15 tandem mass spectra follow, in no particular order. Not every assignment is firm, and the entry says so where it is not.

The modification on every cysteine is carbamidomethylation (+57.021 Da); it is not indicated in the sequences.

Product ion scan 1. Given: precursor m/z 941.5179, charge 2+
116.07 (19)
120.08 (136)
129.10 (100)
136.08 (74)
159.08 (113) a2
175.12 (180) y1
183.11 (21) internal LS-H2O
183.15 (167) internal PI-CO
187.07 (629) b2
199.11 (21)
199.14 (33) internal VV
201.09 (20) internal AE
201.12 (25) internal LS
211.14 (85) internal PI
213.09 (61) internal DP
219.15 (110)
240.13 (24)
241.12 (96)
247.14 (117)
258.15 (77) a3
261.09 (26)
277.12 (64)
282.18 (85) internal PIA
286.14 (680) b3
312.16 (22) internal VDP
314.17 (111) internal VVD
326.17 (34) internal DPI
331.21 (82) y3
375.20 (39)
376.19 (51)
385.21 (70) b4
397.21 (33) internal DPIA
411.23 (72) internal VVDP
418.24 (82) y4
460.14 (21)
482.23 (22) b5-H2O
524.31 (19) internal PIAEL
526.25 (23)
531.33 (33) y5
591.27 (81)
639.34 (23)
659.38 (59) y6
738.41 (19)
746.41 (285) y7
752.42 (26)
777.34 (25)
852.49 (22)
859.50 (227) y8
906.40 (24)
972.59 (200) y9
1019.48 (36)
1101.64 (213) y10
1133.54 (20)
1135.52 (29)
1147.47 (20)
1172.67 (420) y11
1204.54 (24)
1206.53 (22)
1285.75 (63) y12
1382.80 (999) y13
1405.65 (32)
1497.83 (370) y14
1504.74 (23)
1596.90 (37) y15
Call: DAVVDPIAELLSQLSGVR - 99%
Measured neutral mass: 1881.021 Da

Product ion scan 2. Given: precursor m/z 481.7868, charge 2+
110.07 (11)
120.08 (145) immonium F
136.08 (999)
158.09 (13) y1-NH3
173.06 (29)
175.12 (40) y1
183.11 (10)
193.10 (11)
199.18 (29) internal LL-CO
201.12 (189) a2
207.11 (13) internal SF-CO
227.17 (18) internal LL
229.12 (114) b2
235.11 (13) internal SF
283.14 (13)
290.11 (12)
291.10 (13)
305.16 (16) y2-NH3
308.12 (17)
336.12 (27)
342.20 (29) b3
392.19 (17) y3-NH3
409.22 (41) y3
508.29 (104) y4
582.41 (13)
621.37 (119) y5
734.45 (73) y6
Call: DLLLVSFR - 99%
Measured neutral mass: 961.559 Da

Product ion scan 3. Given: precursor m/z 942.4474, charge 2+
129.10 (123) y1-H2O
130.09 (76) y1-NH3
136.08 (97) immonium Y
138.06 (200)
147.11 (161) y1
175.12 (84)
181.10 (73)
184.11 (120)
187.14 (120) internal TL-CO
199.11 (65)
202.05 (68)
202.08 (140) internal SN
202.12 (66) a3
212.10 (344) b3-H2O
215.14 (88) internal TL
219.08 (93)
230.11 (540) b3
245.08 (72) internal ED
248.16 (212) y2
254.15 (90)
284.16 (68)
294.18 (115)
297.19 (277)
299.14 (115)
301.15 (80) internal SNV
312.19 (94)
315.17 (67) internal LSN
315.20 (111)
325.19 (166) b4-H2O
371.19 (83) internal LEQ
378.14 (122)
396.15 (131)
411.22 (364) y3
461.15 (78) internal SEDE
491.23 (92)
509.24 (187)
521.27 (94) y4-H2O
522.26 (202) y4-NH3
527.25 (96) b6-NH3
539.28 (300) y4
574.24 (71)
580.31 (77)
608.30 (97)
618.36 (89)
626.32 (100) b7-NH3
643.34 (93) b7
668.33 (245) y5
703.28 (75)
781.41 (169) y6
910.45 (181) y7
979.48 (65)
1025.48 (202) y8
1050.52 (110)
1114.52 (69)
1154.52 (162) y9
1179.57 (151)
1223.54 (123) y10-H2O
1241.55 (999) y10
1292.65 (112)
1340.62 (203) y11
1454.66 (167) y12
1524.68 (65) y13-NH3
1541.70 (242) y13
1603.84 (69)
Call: AGTLSNVSEDELEQYTK - 99%
Measured neutral mass: 1882.880 Da

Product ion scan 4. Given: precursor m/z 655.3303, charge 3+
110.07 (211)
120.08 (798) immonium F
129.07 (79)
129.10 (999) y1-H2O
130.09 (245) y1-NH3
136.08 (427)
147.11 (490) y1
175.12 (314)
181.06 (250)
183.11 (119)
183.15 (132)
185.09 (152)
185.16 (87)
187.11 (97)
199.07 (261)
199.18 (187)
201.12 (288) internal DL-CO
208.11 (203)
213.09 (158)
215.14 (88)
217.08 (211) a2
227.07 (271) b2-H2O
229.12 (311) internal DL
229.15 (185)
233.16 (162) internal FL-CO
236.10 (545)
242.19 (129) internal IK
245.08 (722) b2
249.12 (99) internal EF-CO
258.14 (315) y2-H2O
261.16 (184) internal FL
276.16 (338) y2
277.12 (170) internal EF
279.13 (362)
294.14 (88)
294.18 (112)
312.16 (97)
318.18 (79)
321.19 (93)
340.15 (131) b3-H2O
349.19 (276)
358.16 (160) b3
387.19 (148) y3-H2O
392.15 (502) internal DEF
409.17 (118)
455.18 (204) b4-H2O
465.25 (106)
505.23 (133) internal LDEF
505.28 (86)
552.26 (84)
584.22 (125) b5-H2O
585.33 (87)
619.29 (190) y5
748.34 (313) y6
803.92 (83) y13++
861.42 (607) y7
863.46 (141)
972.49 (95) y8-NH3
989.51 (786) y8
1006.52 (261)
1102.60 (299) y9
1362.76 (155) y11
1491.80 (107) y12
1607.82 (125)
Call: EDLDEFLIKLEDVEEK - 99%
Measured neutral mass: 1962.969 Da

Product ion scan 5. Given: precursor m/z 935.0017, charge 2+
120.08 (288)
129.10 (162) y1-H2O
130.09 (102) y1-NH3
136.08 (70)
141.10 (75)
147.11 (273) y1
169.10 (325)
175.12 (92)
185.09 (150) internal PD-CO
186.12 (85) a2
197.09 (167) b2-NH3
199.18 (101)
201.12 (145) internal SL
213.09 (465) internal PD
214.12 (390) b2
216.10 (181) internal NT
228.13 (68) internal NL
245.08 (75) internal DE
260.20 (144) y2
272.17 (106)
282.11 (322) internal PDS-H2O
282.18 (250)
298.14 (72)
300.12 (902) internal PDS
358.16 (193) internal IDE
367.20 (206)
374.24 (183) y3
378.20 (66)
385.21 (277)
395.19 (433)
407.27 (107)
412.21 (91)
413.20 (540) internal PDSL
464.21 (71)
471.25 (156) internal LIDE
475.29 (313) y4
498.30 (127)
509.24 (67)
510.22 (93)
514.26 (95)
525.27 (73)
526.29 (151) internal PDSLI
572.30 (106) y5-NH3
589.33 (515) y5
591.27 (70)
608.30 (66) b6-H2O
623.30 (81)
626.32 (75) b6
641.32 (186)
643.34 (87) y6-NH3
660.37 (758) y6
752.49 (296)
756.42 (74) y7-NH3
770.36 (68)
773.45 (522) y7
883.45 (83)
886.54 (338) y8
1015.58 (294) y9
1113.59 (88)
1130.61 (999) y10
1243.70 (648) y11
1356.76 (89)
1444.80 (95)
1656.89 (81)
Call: VNPDSLIDELLANTNLK - 99%
Measured neutral mass: 1867.989 Da

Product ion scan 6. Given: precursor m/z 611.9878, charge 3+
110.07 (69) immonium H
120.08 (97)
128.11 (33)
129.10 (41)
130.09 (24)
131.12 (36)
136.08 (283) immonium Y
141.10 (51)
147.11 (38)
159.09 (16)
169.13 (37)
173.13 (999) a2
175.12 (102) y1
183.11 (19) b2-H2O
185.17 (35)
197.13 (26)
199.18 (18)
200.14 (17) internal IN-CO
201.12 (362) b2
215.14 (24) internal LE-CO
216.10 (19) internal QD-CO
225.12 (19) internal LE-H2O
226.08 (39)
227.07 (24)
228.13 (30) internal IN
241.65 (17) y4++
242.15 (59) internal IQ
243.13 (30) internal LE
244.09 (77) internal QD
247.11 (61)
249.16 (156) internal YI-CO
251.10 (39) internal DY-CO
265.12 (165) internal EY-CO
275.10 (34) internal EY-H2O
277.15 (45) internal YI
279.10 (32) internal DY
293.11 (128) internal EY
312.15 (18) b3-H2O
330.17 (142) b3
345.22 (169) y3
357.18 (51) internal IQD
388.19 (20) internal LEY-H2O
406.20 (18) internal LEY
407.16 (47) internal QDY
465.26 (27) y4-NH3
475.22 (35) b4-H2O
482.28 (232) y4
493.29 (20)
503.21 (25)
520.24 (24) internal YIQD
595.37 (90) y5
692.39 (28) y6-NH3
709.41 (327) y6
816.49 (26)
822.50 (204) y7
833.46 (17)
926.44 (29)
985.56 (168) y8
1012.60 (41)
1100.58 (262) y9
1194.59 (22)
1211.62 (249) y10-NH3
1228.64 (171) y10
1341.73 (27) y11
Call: SLEYIQDYINIHGLR - 99%
Measured neutral mass: 1832.942 Da

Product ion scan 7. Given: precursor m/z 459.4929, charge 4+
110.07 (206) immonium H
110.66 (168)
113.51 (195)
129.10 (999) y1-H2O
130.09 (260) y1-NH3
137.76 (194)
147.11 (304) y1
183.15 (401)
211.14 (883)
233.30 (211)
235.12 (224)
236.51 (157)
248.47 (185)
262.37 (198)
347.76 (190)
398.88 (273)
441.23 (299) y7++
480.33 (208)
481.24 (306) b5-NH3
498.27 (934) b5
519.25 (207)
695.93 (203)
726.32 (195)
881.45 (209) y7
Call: KPSANM[+15.9949]PIVPHKEENK - 60%
Measured neutral mass: 1833.942 Da

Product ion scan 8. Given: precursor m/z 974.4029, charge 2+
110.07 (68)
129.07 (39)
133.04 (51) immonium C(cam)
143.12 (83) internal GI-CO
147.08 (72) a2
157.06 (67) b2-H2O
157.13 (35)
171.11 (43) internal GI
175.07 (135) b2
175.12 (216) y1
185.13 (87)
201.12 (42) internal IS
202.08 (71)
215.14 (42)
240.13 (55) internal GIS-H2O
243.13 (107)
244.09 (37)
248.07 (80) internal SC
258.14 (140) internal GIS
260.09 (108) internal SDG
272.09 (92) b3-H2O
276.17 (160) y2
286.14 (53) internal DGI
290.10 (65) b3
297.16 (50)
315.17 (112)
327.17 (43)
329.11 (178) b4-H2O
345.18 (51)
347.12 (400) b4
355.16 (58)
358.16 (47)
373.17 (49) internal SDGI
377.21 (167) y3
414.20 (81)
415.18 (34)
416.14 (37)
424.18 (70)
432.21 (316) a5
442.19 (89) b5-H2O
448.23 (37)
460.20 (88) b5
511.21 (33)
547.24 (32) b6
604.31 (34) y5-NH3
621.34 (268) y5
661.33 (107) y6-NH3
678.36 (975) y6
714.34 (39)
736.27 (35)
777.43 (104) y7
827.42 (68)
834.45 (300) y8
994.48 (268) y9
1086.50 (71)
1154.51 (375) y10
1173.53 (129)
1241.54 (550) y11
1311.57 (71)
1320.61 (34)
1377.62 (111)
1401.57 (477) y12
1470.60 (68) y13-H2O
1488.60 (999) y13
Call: SSDGISCSCCGVGPFTTR - 99%
Measured neutral mass: 1946.791 Da

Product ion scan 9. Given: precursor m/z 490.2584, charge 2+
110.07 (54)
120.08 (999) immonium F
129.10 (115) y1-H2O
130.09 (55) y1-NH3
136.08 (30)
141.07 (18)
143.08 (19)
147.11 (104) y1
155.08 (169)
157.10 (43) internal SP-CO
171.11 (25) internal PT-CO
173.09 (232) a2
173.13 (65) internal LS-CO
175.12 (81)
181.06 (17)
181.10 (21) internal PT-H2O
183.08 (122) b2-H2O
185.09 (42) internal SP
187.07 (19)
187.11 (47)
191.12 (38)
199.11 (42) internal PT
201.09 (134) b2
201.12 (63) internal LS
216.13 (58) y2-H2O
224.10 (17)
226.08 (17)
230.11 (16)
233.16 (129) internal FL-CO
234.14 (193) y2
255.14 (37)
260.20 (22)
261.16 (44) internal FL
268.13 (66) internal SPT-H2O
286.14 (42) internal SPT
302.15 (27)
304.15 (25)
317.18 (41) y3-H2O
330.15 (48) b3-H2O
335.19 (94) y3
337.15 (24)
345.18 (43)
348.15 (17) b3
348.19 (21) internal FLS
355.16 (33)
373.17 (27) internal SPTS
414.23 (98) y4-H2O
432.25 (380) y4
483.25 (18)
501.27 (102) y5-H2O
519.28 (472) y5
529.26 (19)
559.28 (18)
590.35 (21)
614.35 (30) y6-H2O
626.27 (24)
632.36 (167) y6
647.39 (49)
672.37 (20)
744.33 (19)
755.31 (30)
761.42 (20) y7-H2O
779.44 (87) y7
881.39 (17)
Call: EAFLSPTSK - 99%
Measured neutral mass: 978.502 Da

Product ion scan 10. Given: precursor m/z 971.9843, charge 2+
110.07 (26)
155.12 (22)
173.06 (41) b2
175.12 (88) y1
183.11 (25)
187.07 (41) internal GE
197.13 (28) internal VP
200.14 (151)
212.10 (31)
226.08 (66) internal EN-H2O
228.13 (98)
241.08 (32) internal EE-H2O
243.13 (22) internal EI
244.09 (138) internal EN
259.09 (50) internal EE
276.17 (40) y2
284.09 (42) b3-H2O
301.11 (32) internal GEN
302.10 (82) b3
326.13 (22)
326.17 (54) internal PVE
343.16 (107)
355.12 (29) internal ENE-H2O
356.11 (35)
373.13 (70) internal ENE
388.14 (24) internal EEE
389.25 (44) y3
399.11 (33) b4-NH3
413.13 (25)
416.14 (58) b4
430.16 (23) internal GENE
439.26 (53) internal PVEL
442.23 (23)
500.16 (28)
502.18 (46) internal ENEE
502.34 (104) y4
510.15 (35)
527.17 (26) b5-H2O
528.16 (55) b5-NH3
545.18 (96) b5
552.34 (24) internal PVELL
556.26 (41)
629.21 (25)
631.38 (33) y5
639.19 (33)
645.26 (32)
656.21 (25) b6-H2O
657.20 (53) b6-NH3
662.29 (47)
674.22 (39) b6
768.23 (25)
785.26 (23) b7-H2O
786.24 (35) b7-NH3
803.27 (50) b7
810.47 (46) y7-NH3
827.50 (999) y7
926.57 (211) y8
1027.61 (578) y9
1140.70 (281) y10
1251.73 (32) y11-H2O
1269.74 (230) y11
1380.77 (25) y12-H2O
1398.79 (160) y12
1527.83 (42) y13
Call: DGENEEEITVPVELLTR - 99%
Measured neutral mass: 1941.954 Da

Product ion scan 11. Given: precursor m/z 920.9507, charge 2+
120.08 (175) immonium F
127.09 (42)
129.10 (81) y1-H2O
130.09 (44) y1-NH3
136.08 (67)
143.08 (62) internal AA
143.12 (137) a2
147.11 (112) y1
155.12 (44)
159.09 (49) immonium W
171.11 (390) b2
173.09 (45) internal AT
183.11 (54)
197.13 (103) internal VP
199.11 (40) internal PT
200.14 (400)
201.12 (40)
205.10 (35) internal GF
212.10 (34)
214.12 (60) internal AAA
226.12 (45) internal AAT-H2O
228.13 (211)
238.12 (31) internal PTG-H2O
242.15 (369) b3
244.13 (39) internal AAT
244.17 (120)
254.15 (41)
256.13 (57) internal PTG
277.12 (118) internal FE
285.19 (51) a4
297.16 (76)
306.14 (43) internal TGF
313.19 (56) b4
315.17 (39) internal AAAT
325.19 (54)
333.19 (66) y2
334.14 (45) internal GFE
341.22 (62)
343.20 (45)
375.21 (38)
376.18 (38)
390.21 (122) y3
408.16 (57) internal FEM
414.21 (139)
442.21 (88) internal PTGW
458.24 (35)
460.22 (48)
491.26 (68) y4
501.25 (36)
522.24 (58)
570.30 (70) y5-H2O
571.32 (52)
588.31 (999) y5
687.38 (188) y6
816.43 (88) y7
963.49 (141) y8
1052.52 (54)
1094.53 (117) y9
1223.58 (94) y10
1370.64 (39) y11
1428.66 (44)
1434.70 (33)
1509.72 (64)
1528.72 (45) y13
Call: VAAATGFEMFEVPTGWK - 99%
Measured neutral mass: 1839.887 Da

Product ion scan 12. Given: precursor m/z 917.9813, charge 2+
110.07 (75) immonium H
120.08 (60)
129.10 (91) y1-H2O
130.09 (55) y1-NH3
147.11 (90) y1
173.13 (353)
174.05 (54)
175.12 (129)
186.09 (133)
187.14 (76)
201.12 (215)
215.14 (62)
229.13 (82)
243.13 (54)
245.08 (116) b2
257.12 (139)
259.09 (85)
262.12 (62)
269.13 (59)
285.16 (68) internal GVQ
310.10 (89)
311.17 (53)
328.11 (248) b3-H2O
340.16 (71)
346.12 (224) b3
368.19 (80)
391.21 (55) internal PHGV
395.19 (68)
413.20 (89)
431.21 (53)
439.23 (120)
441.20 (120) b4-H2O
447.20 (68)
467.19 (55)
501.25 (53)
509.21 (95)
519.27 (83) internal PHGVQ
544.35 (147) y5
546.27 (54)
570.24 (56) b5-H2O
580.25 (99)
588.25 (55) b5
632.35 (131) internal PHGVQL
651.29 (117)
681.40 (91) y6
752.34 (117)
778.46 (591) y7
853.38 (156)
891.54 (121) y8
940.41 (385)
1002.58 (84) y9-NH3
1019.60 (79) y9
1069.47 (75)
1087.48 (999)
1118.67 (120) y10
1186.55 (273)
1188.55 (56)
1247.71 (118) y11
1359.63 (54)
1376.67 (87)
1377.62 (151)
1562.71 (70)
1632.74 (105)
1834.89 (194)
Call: EDTIEEVQLPHGVQLK - 99%
Measured neutral mass: 1833.948 Da

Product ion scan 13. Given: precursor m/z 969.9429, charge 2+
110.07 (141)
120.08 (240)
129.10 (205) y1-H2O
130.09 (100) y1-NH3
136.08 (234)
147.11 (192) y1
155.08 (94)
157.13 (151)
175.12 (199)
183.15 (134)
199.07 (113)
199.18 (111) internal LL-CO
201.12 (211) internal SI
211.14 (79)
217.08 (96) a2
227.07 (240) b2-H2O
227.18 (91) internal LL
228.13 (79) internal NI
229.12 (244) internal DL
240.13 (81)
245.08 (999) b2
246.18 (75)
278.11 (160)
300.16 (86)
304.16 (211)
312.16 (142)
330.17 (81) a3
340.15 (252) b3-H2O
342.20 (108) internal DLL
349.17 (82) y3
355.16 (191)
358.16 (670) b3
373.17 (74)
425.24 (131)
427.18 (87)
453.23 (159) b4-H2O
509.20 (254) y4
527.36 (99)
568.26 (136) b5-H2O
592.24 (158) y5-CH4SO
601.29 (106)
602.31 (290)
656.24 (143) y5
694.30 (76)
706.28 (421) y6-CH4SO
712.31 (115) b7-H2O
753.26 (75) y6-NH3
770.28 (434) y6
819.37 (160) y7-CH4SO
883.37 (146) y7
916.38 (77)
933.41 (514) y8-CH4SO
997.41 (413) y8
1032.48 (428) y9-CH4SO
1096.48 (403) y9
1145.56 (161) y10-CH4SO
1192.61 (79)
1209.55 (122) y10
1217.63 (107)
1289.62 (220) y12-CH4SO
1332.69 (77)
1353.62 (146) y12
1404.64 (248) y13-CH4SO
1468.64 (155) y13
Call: EDLLDGSIVNINM[+15.9949]CSDK - 99%
Measured neutral mass: 1937.871 Da

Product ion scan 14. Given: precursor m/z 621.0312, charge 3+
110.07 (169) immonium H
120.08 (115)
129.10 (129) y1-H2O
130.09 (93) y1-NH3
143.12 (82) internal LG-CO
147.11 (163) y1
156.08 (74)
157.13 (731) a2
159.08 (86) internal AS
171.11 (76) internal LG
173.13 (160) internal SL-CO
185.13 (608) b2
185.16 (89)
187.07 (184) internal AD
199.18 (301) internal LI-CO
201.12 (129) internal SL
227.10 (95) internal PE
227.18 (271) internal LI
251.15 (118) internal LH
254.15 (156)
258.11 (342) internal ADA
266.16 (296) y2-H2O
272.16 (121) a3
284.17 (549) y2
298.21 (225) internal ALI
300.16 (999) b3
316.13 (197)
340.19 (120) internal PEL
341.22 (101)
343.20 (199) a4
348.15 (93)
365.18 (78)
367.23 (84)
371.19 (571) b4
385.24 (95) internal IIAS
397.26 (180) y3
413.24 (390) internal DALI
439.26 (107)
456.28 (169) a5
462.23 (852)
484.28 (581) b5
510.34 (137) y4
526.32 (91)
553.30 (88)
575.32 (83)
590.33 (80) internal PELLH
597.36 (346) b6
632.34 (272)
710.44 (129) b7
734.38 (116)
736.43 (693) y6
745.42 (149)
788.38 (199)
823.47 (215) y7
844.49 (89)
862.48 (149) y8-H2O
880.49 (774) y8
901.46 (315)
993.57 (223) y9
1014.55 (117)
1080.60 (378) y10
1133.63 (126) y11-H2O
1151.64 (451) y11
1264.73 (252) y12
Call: IADALIIASLGSPELLHK - 99%
Measured neutral mass: 1860.072 Da

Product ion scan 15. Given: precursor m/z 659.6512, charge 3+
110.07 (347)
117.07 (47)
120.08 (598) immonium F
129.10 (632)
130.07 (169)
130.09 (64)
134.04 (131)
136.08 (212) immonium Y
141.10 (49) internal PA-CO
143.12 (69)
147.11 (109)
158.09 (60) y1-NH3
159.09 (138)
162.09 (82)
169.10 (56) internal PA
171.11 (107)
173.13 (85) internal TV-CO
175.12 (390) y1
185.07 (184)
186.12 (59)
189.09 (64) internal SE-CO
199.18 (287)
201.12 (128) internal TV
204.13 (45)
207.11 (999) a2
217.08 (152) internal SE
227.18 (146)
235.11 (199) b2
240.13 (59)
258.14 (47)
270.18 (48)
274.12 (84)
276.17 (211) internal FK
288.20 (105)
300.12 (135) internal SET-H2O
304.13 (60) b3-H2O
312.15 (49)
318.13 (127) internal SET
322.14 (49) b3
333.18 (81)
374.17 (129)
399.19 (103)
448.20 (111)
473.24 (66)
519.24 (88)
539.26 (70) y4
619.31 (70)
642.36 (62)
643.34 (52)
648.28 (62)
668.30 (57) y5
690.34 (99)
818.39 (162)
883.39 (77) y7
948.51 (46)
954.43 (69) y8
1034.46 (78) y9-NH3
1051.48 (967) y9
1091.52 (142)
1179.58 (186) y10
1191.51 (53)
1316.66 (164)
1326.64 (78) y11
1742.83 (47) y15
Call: SFSETVFKPASQENSYR - 99%
Measured neutral mass: 1975.932 Da

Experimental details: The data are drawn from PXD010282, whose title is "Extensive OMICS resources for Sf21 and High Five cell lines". Species in the dataset: Spodoptera frugiperda and Trichoplusia ni. The proteins underwent trypsin digestion. The software merged each recognised isotope cluster into one peak at charge 1.